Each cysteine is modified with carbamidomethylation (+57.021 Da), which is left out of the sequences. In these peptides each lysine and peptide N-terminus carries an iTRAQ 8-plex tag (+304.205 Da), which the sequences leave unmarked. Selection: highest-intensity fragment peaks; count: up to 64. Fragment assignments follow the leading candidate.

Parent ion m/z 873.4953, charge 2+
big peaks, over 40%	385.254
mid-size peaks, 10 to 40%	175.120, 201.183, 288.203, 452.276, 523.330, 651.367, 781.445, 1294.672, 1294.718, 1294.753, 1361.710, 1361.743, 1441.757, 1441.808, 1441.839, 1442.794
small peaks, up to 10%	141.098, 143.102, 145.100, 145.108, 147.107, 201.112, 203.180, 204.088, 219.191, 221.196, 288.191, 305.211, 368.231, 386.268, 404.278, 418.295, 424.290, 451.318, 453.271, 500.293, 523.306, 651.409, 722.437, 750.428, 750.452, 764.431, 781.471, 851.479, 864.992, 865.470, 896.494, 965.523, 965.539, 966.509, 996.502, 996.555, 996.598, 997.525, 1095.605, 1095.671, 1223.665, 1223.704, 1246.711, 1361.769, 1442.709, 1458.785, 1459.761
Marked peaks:
175.12,y1 +R
288.20,y2 +L
385.25,y3 +P
781.45,y7
996.56,y9 +TN
1095.61,y10 +V
1223.67,y11 +Q
1294.72,y12 +A
452.28,b1 +F
651.37,b3 +AQ
750.45,b4 +V
851.48,b5 +T
965.54,b6 +N
1246.71,b9 +PAI
1361.74,b10 +D
1458.79,b11 +P
368.23,y3-NH3
764.43,y7-NH3
1441.76,b11-NH3
424.29,a1
864.99,precursor-NH3²⁺
305.21,intact tag
Candidate peptides:
1. FAQVTNPAIDPLR	0.99
Mods: only the fixed ones
Calculated mass: 1744.9779 Da
Precursor mass error: -1.0 ppm
Intensity explained: 58%
Bonds covered: 10 of 12
Observed mass: 1744.976 Da

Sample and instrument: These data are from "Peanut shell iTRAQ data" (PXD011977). Taxon: Arachis hypogaea. Enzyme: trypsin. Recorded on TripleTOF 5600.